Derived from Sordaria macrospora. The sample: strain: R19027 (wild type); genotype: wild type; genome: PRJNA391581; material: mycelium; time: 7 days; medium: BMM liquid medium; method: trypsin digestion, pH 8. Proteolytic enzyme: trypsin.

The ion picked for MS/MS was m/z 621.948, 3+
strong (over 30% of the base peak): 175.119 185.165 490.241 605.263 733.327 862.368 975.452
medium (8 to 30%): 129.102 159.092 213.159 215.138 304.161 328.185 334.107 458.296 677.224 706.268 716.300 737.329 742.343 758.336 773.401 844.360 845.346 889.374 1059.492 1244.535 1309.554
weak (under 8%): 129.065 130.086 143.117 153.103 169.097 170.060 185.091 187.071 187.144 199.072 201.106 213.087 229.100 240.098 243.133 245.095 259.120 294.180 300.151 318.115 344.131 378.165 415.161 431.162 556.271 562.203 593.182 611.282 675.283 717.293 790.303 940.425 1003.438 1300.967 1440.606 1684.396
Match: IVDPMGEM(+15.99)LEQDWER
ID confidence: 0.50
Alternatives: IVDPM(+15.99)GEMLEQDWER 0.50
The doubt is over which residue is modified.
From protein: Phosphoacetylglucosamine mutase (SMACR_05188, A0A8S8ZSI7); Position in protein: 81-95; Organism: Sordaria macrospora; Measured neutral mass: 1862.822 Da
Labelled peaks (best match): 159.092 is immonium W, 175.119 is y1, 185.091 is DP-28 internal, 185.165 is a2, 187.071 is GE internal, 201.106 is PM-28 internal, 213.087 is DP internal, 213.159 is b2, 215.138 is LE-28 internal, 229.100 is PM internal, 243.133 is LE internal, 304.161 is y2, 328.185 is b3, 334.107 is GEM(+15.99) internal, 415.161 is PMGE internal, 490.241 is y3, 556.271 is b5, 562.203 is PMGEM(+15.99) internal, 605.263 is y4, 675.283 is PMGEM(+15.99)L internal, 716.300 is y5-17, 733.327 is y5, 742.343 is b7, 844.360 is y6-18, 845.346 is y6-17, 862.368 is y6, 889.374 is b8, 975.452 is y7